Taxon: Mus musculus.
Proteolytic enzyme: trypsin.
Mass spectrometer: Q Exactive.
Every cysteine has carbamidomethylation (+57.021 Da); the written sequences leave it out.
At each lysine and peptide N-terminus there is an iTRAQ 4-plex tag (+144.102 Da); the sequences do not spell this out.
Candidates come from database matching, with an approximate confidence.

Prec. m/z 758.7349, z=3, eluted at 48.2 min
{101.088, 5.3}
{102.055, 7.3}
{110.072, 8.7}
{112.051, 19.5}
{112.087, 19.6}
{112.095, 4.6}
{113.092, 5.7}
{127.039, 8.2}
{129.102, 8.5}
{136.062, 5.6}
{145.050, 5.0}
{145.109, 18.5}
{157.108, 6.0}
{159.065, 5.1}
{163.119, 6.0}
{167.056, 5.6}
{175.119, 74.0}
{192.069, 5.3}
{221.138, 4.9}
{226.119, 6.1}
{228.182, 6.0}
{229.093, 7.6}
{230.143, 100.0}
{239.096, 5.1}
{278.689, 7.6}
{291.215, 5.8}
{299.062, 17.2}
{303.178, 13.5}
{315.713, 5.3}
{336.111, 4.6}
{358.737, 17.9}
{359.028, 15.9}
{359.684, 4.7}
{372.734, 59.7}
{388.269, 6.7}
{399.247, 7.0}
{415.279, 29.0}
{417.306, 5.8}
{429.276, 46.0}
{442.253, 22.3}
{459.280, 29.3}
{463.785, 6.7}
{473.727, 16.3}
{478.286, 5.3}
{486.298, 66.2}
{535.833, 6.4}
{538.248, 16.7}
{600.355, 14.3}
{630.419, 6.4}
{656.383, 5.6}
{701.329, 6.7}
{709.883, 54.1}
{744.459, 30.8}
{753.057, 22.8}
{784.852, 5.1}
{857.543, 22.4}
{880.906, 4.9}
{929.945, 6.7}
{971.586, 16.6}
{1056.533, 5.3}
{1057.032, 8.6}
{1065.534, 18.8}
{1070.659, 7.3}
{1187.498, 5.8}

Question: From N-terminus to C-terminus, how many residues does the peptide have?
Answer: A total of 17 residues.

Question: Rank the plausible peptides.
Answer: KVNNLNVEENNSGDQRR - 0.99

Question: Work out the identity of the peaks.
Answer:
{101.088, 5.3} ?
{102.055, 7.3} imm. E
{110.072, 8.7} ?
{112.051, 19.5} ?
{112.087, 19.6} imm. R-NH3
{112.095, 4.6} ?
{113.092, 5.7} ?
{127.039, 8.2} ?
{129.102, 8.5} ?
{136.062, 5.6} ?
{145.050, 5.0} ?
{145.109, 18.5} intact tag
{157.108, 6.0} y1-H2O
{159.065, 5.1} ?
{163.119, 6.0} ?
{167.056, 5.6} ?
{175.119, 74.0} y1
{192.069, 5.3} ?
{221.138, 4.9} ?
{226.119, 6.1} ?
{228.182, 6.0} ?
{229.093, 7.6} NN internal
{230.143, 100.0} y3^2+
{239.096, 5.1} ?
{278.689, 7.6} ?
{291.215, 5.8} ?
{299.062, 17.2} ?
{303.178, 13.5} ?
{315.713, 5.3} b3^2+
{336.111, 4.6} ?
{358.737, 17.9} ?
{359.028, 15.9} ?
{359.684, 4.7} y6^2+
{372.734, 59.7} b4^2+
{388.269, 6.7} ?
{399.247, 7.0} ?
{415.279, 29.0} ?
{417.306, 5.8} b1
{429.276, 46.0} b5^2+
{442.253, 22.3} y3-NH3
{459.280, 29.3} y3
{463.785, 6.7} ?
{473.727, 16.3} y8^2+
{478.286, 5.3} ?
{486.298, 66.2} b6^2+
{535.833, 6.4} b7^2+
{538.248, 16.7} y9^2+
{600.355, 14.3} b8^2+
{630.419, 6.4} b3
{656.383, 5.6} ?
{701.329, 6.7} y6-NH3
{709.883, 54.1} ?
{744.459, 30.8} b4
{753.057, 22.8} prec-NH3^3+
{784.852, 5.1} ?
{857.543, 22.4} b5
{880.906, 4.9} ?
{929.945, 6.7} ?
{971.586, 16.6} b6
{1056.533, 5.3} ?
{1057.032, 8.6} ?
{1065.534, 18.8} ?
{1070.659, 7.3} b7
{1187.498, 5.8} y10-NH3

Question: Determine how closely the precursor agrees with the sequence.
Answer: The expected m/z is 758.7311, making the error +4.9 ppm.

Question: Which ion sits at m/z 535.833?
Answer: mz=535.833; ion=b7^2+; description=the first 7 residues (KVNNLNV), charge 2+

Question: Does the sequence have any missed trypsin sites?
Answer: Count: 2. Location: after K1 and R16.